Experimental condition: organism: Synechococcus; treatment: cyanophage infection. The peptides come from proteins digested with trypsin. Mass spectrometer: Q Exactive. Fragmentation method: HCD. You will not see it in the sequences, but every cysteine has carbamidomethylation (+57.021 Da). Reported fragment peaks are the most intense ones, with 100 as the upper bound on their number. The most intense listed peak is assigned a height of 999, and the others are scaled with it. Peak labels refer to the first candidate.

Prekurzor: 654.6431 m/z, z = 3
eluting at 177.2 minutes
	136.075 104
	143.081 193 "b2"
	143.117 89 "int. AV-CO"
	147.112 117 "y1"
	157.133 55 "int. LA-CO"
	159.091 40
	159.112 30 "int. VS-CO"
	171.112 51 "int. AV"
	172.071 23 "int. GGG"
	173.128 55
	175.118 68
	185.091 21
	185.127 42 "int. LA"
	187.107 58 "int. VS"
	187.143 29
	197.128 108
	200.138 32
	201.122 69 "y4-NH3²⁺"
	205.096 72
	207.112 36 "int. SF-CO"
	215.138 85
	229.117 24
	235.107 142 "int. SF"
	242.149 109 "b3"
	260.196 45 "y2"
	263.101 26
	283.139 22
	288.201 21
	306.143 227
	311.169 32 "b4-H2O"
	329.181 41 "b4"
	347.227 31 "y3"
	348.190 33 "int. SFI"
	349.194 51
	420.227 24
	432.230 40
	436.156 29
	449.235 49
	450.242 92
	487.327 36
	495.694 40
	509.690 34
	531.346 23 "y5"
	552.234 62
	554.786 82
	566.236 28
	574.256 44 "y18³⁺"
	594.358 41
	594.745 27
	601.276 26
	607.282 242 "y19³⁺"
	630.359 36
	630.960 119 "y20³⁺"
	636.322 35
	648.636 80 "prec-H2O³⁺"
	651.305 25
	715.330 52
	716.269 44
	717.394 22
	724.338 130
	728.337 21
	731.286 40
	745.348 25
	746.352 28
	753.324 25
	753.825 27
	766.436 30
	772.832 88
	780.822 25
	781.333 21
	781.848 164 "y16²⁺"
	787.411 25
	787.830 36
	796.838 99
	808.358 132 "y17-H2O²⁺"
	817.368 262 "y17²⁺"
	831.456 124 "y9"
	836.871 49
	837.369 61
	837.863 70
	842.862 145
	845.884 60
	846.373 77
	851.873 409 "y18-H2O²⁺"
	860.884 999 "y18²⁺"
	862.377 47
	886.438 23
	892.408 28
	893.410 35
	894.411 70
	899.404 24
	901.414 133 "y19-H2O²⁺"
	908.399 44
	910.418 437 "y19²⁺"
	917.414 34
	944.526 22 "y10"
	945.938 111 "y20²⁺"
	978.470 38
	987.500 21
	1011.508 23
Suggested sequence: AAVSADSSGSFIGGGELASLK plus a potassium ion in place of a proton (+37.956 Da), site not determined
Posterior probability: 0.90
Precursor neutral mass: 1960.907 Da